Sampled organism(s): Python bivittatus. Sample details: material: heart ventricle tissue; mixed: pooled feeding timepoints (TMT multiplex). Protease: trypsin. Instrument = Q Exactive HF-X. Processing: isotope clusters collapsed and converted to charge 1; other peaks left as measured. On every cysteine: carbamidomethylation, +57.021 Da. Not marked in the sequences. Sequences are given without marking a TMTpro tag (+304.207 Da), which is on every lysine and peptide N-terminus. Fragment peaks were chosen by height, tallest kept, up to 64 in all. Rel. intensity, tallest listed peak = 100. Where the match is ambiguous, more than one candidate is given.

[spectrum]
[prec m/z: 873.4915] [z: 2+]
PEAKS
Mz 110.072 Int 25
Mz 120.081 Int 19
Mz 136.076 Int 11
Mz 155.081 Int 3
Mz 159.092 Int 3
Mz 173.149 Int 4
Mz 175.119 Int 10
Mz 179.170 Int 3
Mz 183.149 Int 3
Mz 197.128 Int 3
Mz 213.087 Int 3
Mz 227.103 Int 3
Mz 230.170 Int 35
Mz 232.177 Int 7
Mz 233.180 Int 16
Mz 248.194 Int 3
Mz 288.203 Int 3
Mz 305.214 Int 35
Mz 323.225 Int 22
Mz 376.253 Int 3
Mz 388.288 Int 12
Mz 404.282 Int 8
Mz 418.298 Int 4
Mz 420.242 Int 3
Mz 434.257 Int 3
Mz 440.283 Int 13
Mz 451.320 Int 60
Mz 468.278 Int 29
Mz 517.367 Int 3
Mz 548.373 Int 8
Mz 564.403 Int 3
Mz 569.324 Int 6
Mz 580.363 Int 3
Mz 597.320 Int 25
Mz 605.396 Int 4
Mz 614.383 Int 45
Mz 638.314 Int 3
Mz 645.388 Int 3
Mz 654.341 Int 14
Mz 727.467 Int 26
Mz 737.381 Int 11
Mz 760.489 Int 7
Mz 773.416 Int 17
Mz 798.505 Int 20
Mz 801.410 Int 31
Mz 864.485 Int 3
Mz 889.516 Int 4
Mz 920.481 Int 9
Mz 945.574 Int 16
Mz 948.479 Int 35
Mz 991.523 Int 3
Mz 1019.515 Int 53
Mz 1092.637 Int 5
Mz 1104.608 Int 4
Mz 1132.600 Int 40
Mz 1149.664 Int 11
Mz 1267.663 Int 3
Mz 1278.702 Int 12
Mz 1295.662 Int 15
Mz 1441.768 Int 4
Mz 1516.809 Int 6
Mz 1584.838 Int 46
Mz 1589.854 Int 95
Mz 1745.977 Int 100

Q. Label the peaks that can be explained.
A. y1 +K = 451.32, y2 +Y = 614.38, y3 +L = 727.47, y4 +A = 798.51, y5 +F = 945.57, y6 +F = 1092.64, y7 +G = 1149.66, y8 +E = 1278.70, b1 +Y = 468.28, b2 +E = 597.32, b3 +G = 654.34, b4 +F = 801.41, b5 +F = 948.48, b6 +A = 1019.52, b7 +L = 1132.60, b8 +Y = 1295.66, a1 = 440.28, a2 = 569.32, a4 = 773.42, a5 = 920.48, a6 = 991.52, a7 = 1104.61, a8 = 1267.66, precursor-H2O++ = 864.49, precursor = 1745.98, immonium F = 120.08, immonium Y = 136.08, cleaved tag = 305.21

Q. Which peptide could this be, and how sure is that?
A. {"YEGFFALYK": 0.99}

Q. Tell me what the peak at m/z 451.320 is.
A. m/z 451.320 is y1: the last residue (K), charge 1+.